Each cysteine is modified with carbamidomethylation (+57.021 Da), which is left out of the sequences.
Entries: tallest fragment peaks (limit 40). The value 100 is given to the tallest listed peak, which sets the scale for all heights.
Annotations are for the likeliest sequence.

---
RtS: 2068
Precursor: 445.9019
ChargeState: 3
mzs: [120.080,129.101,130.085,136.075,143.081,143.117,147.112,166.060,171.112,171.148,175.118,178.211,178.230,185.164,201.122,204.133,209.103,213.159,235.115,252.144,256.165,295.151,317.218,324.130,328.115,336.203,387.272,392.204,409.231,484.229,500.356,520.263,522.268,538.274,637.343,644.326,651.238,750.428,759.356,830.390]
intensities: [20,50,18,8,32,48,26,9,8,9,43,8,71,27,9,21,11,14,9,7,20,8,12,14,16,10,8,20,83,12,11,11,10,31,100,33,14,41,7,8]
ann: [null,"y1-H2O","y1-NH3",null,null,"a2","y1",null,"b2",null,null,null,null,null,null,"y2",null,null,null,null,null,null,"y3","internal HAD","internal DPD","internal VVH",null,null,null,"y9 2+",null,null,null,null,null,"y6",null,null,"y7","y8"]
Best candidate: AVVVHADPDDLGK
Estimated probability: 0.99
Competing matches: none
Elemental formula: C58H94N16O20
Bonds covered: 8 of 12
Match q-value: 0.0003
Observed mass: 1334.684 Da
Residues whose order the peaks leave open: A1-V2, P8-D10

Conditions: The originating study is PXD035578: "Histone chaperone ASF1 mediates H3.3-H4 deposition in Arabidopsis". The sample originates from Arabidopsis thaliana. Recorded for this sample: strain: Col-0; method: IP-MS, 140 min gradient, Orbitrap. Digestion: trypsin. Peptide fragmentation: HCD.